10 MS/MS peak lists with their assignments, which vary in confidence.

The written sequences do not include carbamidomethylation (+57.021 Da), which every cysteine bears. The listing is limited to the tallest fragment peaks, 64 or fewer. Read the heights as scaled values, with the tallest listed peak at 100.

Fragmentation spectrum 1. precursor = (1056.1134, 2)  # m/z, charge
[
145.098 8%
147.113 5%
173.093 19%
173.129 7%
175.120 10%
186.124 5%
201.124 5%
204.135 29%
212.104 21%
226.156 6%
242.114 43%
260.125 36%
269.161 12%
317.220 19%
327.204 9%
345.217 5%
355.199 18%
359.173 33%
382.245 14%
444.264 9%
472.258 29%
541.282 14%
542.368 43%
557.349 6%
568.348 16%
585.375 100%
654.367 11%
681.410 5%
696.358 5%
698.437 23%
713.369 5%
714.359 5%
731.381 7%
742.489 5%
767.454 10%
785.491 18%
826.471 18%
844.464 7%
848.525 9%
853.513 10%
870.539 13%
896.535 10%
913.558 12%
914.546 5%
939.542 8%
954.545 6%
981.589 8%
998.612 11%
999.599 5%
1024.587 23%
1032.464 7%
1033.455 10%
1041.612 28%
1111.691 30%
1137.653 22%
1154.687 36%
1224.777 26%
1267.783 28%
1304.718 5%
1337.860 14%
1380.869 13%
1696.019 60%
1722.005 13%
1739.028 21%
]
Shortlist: {"TASLPNFLLLQQSLPK(carb)IGK": "probable, 90%"}
Chemical formula: C97H163N25O27
Order taken from the database: T1-A2, P5-F7, S13-L14, P15-K16
What each peak is: 147.11 y1, 204.14 y2, 317.22 y3, 585.38 y5, 785.49 y7, 913.56 y8, 1041.61 y9, 1154.69 y10, 1267.78 y11, 1380.87 y12, 1739.03 y15, 173.09 b2, 260.13 b3, 731.38 b7, 844.46 b8, 954.55 b17^2+, 186.12 y2-H2O, 568.35 y5-NH3, 896.54 y8-NH3, 1024.59 y9-NH3, 1137.65 y10-NH3, 1722.01 y15-NH3, 242.11 b3-H2O, 355.20 b4-H2O, 713.37 b7-H2O, 714.36 b7-NH3, 939.54 b9-H2O, 145.10 a2, 173.13 internal-SL-CO, 201.12 internal-SL, 212.10 internal-PN, 269.16 internal-PK(carb), 359.17 internal-PNF, 382.25 internal-LPK(carb), 472.26 internal-LPNF

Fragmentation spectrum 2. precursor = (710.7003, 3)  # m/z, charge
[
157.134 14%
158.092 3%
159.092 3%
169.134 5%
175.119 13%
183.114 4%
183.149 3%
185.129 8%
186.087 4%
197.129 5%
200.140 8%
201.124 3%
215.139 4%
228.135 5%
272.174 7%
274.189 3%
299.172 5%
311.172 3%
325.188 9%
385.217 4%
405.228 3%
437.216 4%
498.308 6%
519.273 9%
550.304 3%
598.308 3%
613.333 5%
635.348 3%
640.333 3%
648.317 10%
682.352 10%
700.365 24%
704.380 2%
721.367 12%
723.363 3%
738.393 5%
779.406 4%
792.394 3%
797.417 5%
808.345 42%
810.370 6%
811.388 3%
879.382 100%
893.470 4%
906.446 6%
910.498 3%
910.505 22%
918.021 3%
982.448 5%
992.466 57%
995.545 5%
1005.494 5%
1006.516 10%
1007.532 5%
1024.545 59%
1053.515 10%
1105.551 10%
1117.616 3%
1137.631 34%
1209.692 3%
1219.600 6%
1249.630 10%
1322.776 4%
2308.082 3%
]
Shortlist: {"KAQGIDSPLNIIACENMVR selected as M+1": "confident, 99%"}
Chemical formula: C89H153N27O29S2
Order taken from the database: K1-A2, Q3-G4
What each peak is: 175.12 y1, 274.19 y2, 405.23 y3, 519.27 y4, 648.32 y5, 808.35 y6, 879.38 y7, 992.47 y8, 1105.55 y9, 1219.60 y10, 200.14 b2, 385.22 b4, 498.31 b5, 613.33 b6, 700.37 b7, 797.42 b8, 910.50 b9, 1024.55 b10, 1137.63 b11, 158.09 y1-NH3, 183.11 b2-NH3, 311.17 b3-NH3, 682.35 b7-H2O, 779.41 b8-H2O, 893.47 b9-NH3, 157.13 internal-IA-CO, 185.13 internal-IA, 186.09 internal-QG, 228.14 internal-LN, 299.17 internal-QGI, 325.19 internal-PLN

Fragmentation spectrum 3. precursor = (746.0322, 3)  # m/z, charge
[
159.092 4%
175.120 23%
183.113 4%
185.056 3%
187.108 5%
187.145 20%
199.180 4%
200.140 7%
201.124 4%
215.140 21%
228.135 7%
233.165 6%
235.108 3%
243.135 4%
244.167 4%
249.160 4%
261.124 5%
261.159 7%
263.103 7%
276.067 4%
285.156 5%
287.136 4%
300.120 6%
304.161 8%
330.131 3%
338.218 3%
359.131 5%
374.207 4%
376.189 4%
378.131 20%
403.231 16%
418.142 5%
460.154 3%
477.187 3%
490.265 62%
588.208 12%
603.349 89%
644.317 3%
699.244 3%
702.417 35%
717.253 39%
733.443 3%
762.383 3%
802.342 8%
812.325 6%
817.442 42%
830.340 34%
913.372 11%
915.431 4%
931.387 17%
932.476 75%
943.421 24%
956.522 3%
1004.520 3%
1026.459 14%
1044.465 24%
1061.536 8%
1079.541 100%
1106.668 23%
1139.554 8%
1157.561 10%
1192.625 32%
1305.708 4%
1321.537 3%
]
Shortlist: {"LTPSN(deam)CQELLFDDVLSVER": "likely, 75%", "LTPSNCQ(deam)ELLFDDVLSVER": "unlikely, 20%"}
Too few site-determining ions to place the modification firmly.
What each peak is (best match): 175.12 y1, 304.16 y2, 403.23 y3, 490.27 y4, 603.35 y5, 702.42 y6, 817.44 y7, 932.48 y8, 1079.54 y9, 1192.63 y10, 1305.71 y11, 215.14 b2, 802.34 b7, 931.39 b8, 1044.47 b9, 1157.56 b10, 287.14 y2-NH3, 1061.54 y9-H2O, 913.37 b8-H2O, 1026.46 b9-H2O, 1139.55 b10-H2O, 187.15 a2, 183.11 internal-LS-H2O, 187.11 internal-SV, 201.12 internal-LS, 233.17 internal-LF-CO, 235.11 internal-FD-CO, 243.14 internal-EL, 261.16 internal-LF, 263.10 internal-FD, 276.07 internal-N(deam)C, 300.12 internal-PSN(deam), 330.13 internal-DDV, 376.19 internal-LFD, 378.13 internal-FDD, 418.14 internal-CQE, 460.15 internal-PSN(deam)C, 588.21 internal-PSN(deam)CQ, 717.25 internal-PSN(deam)CQE

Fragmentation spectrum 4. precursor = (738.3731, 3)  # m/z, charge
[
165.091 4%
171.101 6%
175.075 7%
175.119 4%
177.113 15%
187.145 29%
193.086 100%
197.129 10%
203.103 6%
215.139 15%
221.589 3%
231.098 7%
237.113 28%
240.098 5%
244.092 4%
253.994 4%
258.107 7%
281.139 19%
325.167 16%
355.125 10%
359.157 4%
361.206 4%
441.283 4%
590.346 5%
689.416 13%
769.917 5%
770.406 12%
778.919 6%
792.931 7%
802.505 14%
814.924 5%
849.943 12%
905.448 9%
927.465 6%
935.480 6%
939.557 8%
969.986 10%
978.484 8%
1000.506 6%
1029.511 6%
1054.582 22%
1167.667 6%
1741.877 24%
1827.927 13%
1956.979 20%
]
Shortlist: {"ITEQDAQEMIDHLVMK(carb)LR": "probable, 90%"}
Chemical formula: C93H157N27O31S2
Order taken from the database: I1-T2, D5-M9, M15-L17
What each peak is: 175.12 y1, 590.35 y4, 689.42 y5, 802.51 y6, 939.56 y7, 1054.58 y8, 1167.67 y9, 1741.88 y14, 935.48 y15^2+, 215.14 b2, 197.13 b2-H2O, 187.15 a2, 359.16 internal-TEQ

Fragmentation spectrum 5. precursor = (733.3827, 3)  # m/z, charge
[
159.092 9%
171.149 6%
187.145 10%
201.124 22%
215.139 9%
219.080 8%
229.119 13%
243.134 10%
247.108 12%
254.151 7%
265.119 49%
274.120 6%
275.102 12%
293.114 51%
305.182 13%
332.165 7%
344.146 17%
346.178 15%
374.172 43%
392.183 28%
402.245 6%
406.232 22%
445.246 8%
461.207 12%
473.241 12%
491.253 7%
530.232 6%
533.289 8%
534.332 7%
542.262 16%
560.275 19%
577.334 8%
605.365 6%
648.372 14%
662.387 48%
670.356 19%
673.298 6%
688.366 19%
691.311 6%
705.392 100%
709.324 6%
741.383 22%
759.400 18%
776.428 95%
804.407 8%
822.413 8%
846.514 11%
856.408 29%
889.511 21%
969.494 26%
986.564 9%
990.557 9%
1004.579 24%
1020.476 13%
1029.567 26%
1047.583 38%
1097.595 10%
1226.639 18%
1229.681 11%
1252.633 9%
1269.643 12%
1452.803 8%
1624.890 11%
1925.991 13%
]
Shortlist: {"EYVVSMLESLGTLAGAK(carb)TSAK": "probable, 90%"}
Chemical formula: C95H160N24O33S
Order taken from the database: E1-Y2, S5-M6, E8-L10, S19-K21
What each peak is: 305.18 y3, 406.23 y4, 577.33 y5, 648.37 y6, 705.39 y7, 776.43 y8, 889.51 y9, 990.56 y10, 1047.58 y11, 293.11 b2, 392.18 b3, 491.25 b4, 709.32 b6, 822.41 b7, 201.12 y2-NH3, 688.37 y7-NH3, 759.40 y8-NH3, 1029.57 y11-H2O, 1229.68 y13-H2O, 275.10 b2-H2O, 374.17 b3-H2O, 473.24 b4-H2O, 560.28 b5-H2O, 691.31 b6-H2O, 804.41 b7-H2O, 1020.48 b9-H2O, 265.12 a2, 187.15 internal-TL-CO, 215.14 internal-TL, 219.08 internal-SM, 243.13 internal-LE, 332.17 internal-SML, 461.21 internal-SMLE

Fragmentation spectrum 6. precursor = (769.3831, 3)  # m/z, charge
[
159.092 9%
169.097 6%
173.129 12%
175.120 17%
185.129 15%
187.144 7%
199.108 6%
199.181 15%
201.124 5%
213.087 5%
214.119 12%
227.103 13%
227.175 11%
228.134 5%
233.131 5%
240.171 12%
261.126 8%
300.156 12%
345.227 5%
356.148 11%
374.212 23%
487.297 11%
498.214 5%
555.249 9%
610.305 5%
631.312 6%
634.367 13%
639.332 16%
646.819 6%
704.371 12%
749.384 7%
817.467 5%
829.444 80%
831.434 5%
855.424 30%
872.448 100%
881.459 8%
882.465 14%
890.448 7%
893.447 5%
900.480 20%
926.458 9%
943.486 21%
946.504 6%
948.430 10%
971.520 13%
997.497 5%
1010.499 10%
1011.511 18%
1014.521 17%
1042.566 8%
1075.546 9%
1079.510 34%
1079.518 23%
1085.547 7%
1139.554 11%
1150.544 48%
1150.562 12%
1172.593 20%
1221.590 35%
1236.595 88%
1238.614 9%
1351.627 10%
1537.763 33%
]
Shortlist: {"LIM(ox)IFDSADGAAAAAPAQEEK(carb)K": "likely, 80%", "LIM(ox)IFDSADGAAAAAPAQEEKK(carb)": "unlikely, 10%"}
Too few site-determining ions to place the modification firmly.
What each peak is (best match): 872.45 y7, 943.49 y8, 1014.52 y9, 1085.55 y10, 227.18 b2, 374.21 b3, 487.30 b4, 634.37 b5, 749.38 b6, 1079.51 b10, 1150.54 b11, 1221.59 b12, 855.42 y7-NH3, 926.46 y8-NH3, 997.50 y9-NH3, 199.18 a2, 214.12 internal-AAA

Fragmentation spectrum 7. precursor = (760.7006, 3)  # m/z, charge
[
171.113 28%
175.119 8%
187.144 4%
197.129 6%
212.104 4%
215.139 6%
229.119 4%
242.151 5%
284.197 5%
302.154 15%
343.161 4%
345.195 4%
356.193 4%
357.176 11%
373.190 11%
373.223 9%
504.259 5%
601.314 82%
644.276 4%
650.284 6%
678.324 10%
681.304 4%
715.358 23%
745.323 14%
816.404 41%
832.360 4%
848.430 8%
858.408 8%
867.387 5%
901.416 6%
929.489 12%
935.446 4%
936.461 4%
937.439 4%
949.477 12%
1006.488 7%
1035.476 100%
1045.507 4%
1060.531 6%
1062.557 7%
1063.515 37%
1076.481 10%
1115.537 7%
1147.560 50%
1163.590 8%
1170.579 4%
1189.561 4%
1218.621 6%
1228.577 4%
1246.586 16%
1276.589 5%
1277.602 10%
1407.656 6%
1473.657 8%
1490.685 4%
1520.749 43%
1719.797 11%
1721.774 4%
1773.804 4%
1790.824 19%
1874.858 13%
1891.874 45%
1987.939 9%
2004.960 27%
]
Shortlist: not identified

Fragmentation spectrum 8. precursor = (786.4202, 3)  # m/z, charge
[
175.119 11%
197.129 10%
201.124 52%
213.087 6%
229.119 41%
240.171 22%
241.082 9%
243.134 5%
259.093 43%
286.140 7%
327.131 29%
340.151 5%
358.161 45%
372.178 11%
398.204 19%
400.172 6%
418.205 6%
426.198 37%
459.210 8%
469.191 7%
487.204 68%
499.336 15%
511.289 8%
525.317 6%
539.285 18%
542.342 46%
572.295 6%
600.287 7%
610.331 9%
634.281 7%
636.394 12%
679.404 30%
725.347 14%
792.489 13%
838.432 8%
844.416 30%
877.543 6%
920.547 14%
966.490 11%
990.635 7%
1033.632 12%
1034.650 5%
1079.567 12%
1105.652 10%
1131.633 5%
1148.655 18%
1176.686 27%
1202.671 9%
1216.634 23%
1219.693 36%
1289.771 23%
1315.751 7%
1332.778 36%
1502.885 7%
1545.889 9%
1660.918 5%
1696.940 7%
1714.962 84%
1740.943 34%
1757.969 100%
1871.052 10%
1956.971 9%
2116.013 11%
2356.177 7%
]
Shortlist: {"DLEEIPDNVIADLQIHPVK(carb)R": "probable, 90%"}
Chemical formula: C103H169N29O34
Order taken from the database: D1-L2, N8-V9, P17-K19
What each peak is: 175.12 y1, 542.34 y4, 679.40 y5, 792.49 y6, 920.55 y7, 1033.63 y8, 1148.66 y9, 1219.69 y10, 1332.78 y11, 1545.89 y13, 1660.92 y14, 1757.97 y15, 1871.05 y16, 229.12 b2, 358.16 b3, 487.20 b4, 600.29 b5, 525.32 y4-NH3, 1131.63 y9-NH3, 1202.67 y10-NH3, 1315.75 y11-NH3, 1740.94 y15-NH3, 340.15 b3-H2O, 469.19 b4-H2O, 201.12 a2, 459.21 a4, 572.30 a5, 197.13 internal-PV, 213.09 internal-PD, 241.08 internal-EE-H2O, 243.13 internal-LE, 259.09 internal-EE, 327.13 internal-PDN, 372.18 internal-LEE, 426.20 internal-PDNV, 539.29 internal-PDNVI

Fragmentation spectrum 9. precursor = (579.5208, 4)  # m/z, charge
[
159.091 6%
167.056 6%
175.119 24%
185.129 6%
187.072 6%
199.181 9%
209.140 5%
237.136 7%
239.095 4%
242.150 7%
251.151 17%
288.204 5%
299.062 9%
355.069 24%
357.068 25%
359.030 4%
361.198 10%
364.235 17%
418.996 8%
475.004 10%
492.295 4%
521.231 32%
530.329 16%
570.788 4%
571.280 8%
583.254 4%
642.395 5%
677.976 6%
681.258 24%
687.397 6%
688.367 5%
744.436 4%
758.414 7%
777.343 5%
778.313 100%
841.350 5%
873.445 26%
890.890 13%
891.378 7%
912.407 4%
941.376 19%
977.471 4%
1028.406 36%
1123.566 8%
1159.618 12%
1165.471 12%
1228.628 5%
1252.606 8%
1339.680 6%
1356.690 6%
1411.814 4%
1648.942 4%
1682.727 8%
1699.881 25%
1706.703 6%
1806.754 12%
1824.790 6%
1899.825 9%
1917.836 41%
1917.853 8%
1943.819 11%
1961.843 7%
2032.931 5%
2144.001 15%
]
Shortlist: unidentified

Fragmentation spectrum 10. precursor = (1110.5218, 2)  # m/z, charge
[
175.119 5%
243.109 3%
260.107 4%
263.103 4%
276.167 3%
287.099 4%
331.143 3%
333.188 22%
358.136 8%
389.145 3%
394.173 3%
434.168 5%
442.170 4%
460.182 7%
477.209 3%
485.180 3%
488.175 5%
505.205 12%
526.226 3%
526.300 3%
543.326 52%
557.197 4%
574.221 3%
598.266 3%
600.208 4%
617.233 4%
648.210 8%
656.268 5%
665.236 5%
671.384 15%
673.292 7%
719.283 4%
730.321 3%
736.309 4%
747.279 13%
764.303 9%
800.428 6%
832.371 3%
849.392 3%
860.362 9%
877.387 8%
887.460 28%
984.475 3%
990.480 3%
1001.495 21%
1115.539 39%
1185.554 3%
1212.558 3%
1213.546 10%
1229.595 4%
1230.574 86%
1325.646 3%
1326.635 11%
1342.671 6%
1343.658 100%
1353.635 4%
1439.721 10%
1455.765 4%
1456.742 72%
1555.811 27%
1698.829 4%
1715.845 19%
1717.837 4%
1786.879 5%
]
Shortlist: {"FDGNACVILN(deam)NNSEQPIGTR": "probable, 95%"}
Chemical formula: C92H146N28O34S
Order taken from the database: F1-D2, G3-N4, P16-I17
What each peak is: 175.12 y1, 276.17 y2, 333.19 y3, 543.33 y5, 671.38 y6, 800.43 y7, 887.46 y8, 1001.50 y9, 1115.54 y10, 1230.57 y11, 1343.66 y12, 1456.74 y13, 1555.81 y14, 1715.85 y15, 1786.88 y16, 263.10 b2, 434.17 b4, 505.21 b5, 665.24 b6, 764.30 b7, 877.39 b8, 990.48 b9, 526.30 y5-NH3, 984.48 y9-NH3, 1212.56 y11-H2O, 1213.55 y11-NH3, 1325.65 y12-H2O, 1326.64 y12-NH3, 1439.72 y13-NH3, 1698.83 y15-NH3, 488.18 b5-NH3, 648.21 b6-NH3, 747.28 b7-NH3, 860.36 b8-NH3, 477.21 a5, 736.31 a7, 849.39 a8, 243.11 internal-GNA, 260.11 internal-CV, 287.10 internal-DGN, 331.14 internal-ACV, 358.14 internal-DGNA

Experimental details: The sample was sourced from Enterobacter cloacae. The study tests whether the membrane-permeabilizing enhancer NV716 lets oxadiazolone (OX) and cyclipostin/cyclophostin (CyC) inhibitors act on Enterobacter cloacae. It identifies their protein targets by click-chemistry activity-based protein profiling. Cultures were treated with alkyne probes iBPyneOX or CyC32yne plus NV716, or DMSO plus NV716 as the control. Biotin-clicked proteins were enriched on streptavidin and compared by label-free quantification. Cells treated overnight with probe plus NV716 were bead-lysed, clicked to desthiobiotin-PEG3-azide and enriched on streptavidin. Proteins ran briefly into a NuPAGE gel and were trypsin digested. LC-MS/MS ran on a Q Exactive Plus with HCD, label-free quantification. Protease used: trypsin. The instrument in this experiment was Q Exactive Plus. Where isotope peaks gave a fragment's charge, it was converted to its singly charged m/z.